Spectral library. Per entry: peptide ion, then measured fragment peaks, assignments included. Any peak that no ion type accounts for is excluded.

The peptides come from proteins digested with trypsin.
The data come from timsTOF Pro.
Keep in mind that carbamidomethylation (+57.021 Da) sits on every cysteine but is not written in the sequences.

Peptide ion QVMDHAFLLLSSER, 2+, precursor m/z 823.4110
253.092/4.9 [internal DH]
456.183/7.5 [b_4-H2O]
474.197/4.3 [b_4]
478.214/4.0 [y_4]
574.273/3.4 [y_5-NH3]
591.306/10.3 [y_5]
594.231/3.8 [b_5-NH3]
611.250/8.4 [b_5]
644.327/5.1 [y_11^2]
665.261/6.3 [b_6-NH3]
682.286/7.4 [b_6]
704.390/10.0 [y_6]
709.845/4.5 [y_12^2]
814.408/20.9 [precursor-H2O^2]
814.902/100.0 [precursor-NH3^2]
817.474/24.3 [y_7]
942.429/3.5 [b_8]
946.523/3.8 [y_8-H2O]
964.527/12.4 [y_8]
1035.574/6.1 [y_9]
1036.579/7.2 [y_9+i]
1151.571/3.2 [b_10-NH3]
1172.637/3.3 [y_10]
1287.643/3.5 [y_11]
Reliability: 0.99

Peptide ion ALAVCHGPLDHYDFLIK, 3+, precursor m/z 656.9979
256.158/14.3 [b_3]
260.195/14.5 [y_2]
520.342/29.6 [y_4]
525.759/12.1 [y_8^2]
595.626/21.6 [y_15^3]
595.955/43.6 [y_15^3+i]
633.315/16.1 [y_16^3]
659.339/15.5 [y_11^2]
725.326/12.2 [b_13^2]
727.870/34.9 [y_12^2]
798.436/20.6 [y_6]
807.880/44.1 [y_13^2]
892.933/100.0 [y_15^2]
Reliability: 0.99